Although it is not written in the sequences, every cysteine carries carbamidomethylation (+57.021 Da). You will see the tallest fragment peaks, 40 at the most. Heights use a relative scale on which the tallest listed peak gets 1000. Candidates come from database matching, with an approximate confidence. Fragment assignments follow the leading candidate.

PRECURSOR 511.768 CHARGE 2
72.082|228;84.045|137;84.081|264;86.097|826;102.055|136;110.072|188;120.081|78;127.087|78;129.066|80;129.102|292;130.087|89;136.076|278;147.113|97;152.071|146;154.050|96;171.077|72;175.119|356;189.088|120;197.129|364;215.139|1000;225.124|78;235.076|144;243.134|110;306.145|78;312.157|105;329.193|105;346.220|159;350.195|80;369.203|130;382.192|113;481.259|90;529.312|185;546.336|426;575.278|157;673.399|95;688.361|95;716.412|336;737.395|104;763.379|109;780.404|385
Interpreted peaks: 175.119 (y1 +R) | 346.220 (y2 +K[+43.0058]) | 546.336 (y4 +SI) | 780.404 (y6 +SM[+15.9949]) | 243.134 (b2 +EI) | 329.193 (y2-17) | 529.312 (y4-17) | 763.379 (y6-17) | 382.192 (y6-17^2) | 225.124 (b2-18) | 312.157 (b3-18) | 102.055 (a1) | 215.139 (a2) | 235.076 (int(SM[+15.9949])) | 84.045 (immonium E-18) | 86.097 (immonium L/I)
Peptide matches: {"EISM[+15.9949]SIK[+43.0058]R": 0.90}
Modifications: oxidation on M4 and carbamylation on K7
Molecular formula: C41H75N13O15S
Explained intensity: 55%
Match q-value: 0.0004
Source protein: Small ribosomal subunit protein uS13 (rpsM, A0AB37VGU2)
Residues whose order the peaks leave open: E1-I2, S3-M4, S5-I6

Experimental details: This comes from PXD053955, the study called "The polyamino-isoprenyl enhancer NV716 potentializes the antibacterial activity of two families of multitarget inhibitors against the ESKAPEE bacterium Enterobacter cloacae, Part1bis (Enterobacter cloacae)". The sample was obtained from Enterobacter cloacae. Conditions of this sample: strain: ATCC 23355; material: cell lysate; extract: streptavidin enrichment of click-labelled proteins. The proteins had been digested by trypsin. The experiment used Q Exactive Plus as its mass spectrometer. The software merged each recognised isotope cluster into one peak at charge 1.